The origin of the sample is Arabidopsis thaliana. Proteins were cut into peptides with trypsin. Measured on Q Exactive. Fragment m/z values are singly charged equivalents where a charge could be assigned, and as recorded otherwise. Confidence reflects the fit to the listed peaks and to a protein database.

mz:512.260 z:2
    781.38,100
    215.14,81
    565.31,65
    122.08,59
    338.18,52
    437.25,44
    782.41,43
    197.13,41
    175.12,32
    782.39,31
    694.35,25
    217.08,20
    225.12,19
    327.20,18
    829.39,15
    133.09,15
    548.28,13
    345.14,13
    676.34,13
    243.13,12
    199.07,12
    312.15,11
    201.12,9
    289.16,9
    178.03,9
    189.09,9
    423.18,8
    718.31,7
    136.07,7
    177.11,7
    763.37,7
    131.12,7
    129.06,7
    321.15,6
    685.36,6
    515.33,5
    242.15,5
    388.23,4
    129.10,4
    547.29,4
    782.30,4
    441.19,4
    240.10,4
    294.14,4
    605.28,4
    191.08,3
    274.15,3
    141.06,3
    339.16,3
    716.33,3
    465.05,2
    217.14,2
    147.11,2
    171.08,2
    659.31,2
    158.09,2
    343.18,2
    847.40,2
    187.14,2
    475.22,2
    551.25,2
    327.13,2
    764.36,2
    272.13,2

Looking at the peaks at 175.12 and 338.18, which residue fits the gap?
gap=163.06; residue=tyrosine (Y); residue mass=163.06

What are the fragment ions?
  175.12 y1 +R
  338.18 y2 +Y
  437.25 y3 +V
  565.31 y4 +Q
  694.35 y5 +E
  781.38 y6 +S
  243.13 b2 +EL
  158.09 y1-17
  321.15 y2-17
  547.29 y4-18
  548.28 y4-17
  676.34 y5-18
  339.16 y5-17^2
  763.37 y6-18
  764.36 y6-17
  225.12 b2-18
  312.15 b3-18
  441.19 b4-18
  215.14 a2
  189.09 internal SE-28
  199.07 internal SE-18
  201.12 internal LS
  217.08 internal SE
  327.13 internal SEQ-18
  345.14 internal SEQ
  136.07 imm. Y

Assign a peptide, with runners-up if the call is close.
ELSEQVYR [99%]

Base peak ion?
mz=781.38; ion=y6; description=the last 6 residues (SEQVYR), charge 1+

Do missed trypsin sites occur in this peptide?
None were missed.